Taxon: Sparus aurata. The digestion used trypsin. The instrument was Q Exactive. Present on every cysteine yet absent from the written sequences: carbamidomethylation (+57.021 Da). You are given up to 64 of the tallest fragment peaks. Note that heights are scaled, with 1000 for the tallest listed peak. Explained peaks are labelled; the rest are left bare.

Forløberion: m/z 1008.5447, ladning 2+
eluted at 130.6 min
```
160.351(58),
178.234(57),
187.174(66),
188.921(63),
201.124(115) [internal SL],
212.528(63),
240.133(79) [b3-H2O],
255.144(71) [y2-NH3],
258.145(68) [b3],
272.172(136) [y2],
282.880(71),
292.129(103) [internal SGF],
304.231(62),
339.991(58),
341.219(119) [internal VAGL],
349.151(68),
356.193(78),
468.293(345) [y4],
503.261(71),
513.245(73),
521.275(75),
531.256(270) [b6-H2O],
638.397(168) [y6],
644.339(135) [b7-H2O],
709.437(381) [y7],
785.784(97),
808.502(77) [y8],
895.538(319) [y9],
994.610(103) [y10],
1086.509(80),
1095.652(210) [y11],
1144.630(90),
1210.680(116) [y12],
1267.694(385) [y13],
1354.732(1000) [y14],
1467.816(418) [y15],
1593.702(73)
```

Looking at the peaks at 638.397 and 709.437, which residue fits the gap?
Subtraction gives 71.040, which matches the residue mass of alanine (A) (71.037).

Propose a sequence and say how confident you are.
GSLSGFISGDTVSVAGLPVPR (99%)

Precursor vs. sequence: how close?
Against the calculated m/z of 1008.5417, the error is +3.0 ppm.

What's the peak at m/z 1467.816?
m/z 1467.816, ion y15, the last 15 residues (ISGDTVSVAGLPVPR), charge 1+.